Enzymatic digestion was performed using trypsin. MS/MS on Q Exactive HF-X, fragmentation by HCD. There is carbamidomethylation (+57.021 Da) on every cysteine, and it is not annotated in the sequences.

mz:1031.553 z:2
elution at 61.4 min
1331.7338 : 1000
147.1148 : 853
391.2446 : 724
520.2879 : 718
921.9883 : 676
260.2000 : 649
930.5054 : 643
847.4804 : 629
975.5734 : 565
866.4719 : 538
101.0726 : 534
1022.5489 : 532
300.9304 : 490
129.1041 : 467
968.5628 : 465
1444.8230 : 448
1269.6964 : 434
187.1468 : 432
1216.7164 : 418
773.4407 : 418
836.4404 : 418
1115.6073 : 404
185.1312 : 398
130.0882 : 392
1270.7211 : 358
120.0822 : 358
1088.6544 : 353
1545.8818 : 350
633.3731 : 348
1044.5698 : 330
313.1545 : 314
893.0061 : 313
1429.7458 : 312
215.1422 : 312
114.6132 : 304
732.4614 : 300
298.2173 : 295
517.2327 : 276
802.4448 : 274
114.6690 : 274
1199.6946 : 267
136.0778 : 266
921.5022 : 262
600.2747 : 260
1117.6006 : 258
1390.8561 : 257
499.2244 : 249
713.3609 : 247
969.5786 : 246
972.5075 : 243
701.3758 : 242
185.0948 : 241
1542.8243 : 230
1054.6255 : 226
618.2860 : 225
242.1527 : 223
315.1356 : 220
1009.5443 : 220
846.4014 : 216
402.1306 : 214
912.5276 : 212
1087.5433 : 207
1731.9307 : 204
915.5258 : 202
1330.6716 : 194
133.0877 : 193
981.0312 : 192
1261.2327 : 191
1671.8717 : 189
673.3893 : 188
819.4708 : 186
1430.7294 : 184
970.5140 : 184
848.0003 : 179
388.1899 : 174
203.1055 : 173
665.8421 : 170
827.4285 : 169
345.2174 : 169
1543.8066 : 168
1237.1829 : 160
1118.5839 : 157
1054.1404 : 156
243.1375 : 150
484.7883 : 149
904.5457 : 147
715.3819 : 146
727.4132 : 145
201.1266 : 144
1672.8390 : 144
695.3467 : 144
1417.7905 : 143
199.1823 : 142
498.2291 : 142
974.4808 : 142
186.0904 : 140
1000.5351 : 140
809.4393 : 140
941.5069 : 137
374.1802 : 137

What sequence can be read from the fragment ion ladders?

The precursor's neutral mass is 2061.091 Da, given m/z 1031.553 and charge 2+.

y series from the C-terminal end, starting value H2O + H+ (19.018):
y1 147.1148: +128.0970 = K
y2 260.2000: +113.0852 = L/I
y3 391.2446: +131.0446 = M
y4 520.2879: +129.0433 = E
y5 633.3731: +113.0852 = L/I
y7 847.4804: +214.1073 = a gap that may be D + V (this step gives no order)
y8 975.5734: +128.0930 = K
y9 1088.6544: +113.0810 = L/I
y10 1216.7164: +128.0620 = Q
y11 1331.7338: +115.0174 = D
y12 1444.8230: +113.0892 = L/I
y13 1545.8818: +101.0588 = T
y15 1731.9307: +186.0489 = a gap that may be A + D, or E + G (this step gives no order)
MH+ exceeds the last y ion by 330.17, corresponding to a stretch that the mass alone does not identify

b-ion series, N-terminus onward, starting at 1.007 (a proton):
b2 203.1055: +202.0982 = a mass that would fit T + T
b4 388.1899: +185.0844 = a gap that may be A + N, or G + Q (this step gives no order)
b5 517.2327: +129.0428 = E
b6 618.2860: +101.0533 = T
b8 846.4014: +228.1154 = a gap that may be D + L/I, or E + V (this step gives no order)
b10 1087.5433: +241.1419 = a gap that may be L/I + Q (this step gives no order)
b12 1330.6716: +243.1283 = a gap that may be D + K, or R + S (this step gives no order)
b13 1429.7458: +99.0742 = V
b14 1542.8243: +113.0785 = L/I
b15 1671.8717: +129.0474 = E
Between the last b ion and the whole peptide (MH+ - H2O): 372.22 = a stretch that the mass alone does not identify

Between the cleavages of b 203.1055 and y 1731.9307, by the precursor mass: 128.07 = Q
Between the cleavages of b 388.1899 and y 1731.9307, by the precursor mass: 57.01 = G
Between the cleavages of b 1330.6716 and y 847.4804, by the precursor mass: 115.05 = D

From these steps alone: [202.0982 Da]QGETLDQLKDVLEMLK. I and L are not distinguished.

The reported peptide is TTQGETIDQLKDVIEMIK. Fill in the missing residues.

Gap 202.0982 -> TT (202.095)
Total: 2061.066 Da calculated, 2061.091 Da from the precursor.

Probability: 99%
Ions assigned: 101.0726 is imm. Q | 129.1041 is y1-H2O | 130.0882 is y1-NH3 | 147.1148 is y1 | 185.0948 is b2-H2O | 186.0904 is QG internal | 187.1468 is TI-CO internal | 203.1055 is b2 | 215.1422 is TI internal | 242.1527 is QL internal | 243.1375 is IE internal | 260.2000 is y2 | 313.1545 is b3-H2O | 315.1356 is QGE internal | 374.1802 is IEM internal | 388.1899 is b4 | 391.2446 is y3 | 499.2244 is b5-H2O | 517.2327 is b5 | 520.2879 is y4 | 600.2747 is b6-H2O | 618.2860 is b6 | 633.3731 is y5 | 665.8421 is b12^2 | 713.3609 is b7-H2O | 715.3819 is b13^2 | 773.4407 is y13^2 | 827.4285 is b15-H2O^2 | 836.4404 is b15^2 | 846.4014 is b8 | 847.4804 is y7 | 866.4719 is y15^2 | 921.5022 is y16-H2O^2 | 921.9883 is y16-NH3^2 | 930.5054 is y16^2 | 972.5075 is y17-NH3^2 | 975.5734 is y8 | 981.0312 is y17^2 | 1022.5489 is prec-H2O^2 | 1087.5433 is b10 | 1088.6544 is y9 | 1199.6946 is y10-NH3 | 1216.7164 is y10 | 1330.6716 is b12 | 1331.7338 is y11 | 1429.7458 is b13 | 1444.8230 is y12 | 1542.8243 is b14 | 1545.8818 is y13 | 1671.8717 is b15 | 1731.9307 is y15